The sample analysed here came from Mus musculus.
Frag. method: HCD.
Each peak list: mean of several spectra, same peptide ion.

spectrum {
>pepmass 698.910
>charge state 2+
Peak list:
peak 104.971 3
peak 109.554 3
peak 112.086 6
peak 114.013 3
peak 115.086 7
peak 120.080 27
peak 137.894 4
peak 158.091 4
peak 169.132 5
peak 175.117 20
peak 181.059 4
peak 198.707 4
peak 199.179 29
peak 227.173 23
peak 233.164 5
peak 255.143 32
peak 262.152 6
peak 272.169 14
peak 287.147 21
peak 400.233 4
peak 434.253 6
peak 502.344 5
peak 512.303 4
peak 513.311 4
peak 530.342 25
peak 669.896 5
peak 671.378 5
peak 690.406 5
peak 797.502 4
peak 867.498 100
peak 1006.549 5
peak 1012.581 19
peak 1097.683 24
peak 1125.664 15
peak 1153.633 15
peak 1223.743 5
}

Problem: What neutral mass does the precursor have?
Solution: 1395.805 Da, the result of (m/z minus 1.00728) times 2.

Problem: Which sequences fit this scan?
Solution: DRIKTIRNQPR
Match confidence: high
Alternative assignments: none

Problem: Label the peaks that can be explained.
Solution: 175.12 y1, 272.17 y2, 400.23 y3, 1012.58 y8, 513.31 b4, 1125.66 b9, 158.09 y1-NH3, 255.14 y2-NH3, 867.50 y7-NH3, 434.25 y7-NH3++, 690.41 prec-NH3++, 112.09 R-NH3 immonium

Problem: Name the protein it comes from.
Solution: Transmembrane channel-like protein 5 (Tmc5, Q32NZ6), residues 326 to 336.

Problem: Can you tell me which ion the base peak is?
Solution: mz=867.498; ion=y7-NH3; description=the last 7 residues (TIRNQPR), charge 1+ after loss of ammonia

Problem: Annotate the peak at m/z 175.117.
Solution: m/z 175.117 is labelled y1, which refers to the last residue (R), charge 1+.